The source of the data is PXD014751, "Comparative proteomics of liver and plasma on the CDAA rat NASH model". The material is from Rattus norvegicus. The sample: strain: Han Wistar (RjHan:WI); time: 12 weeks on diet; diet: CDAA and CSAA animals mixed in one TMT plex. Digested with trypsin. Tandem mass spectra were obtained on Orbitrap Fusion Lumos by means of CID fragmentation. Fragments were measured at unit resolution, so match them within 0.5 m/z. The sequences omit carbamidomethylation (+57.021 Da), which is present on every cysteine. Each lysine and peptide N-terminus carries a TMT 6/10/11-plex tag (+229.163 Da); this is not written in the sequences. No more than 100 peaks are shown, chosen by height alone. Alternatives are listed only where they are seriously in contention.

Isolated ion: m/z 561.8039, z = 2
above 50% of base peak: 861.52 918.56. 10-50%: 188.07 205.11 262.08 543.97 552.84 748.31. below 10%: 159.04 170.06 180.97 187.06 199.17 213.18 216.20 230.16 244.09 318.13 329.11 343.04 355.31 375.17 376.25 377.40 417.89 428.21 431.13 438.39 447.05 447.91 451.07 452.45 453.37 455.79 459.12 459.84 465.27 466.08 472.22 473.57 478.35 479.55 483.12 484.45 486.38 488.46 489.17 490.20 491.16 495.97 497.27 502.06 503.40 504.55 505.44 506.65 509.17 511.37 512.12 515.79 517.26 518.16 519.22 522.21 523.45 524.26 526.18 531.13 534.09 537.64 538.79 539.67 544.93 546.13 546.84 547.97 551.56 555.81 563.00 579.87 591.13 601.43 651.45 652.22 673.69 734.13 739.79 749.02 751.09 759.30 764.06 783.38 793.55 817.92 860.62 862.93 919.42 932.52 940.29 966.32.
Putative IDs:
- ELEFLGW [very strong, 98%]
Modifications: only the fixed ones
Calculated mass: 1121.5960 Da
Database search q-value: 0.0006
Measured neutral mass: 1121.593 Da
Peptide ends: one end was not made by the enzyme
Fragment ions: y_1-NH3 (188.07) | y_1 (205.11) | y_2-H2O (244.09) | y_2 (262.08) | y_3 (375.17) | y_3 iso1 (376.25) | y_4 (522.21) | prec-H2O 2+ (552.84) | b_3 (601.43) | b_4 (748.31) | b_5 (861.52) | b_6 (918.56) | b_6 iso1 (919.42)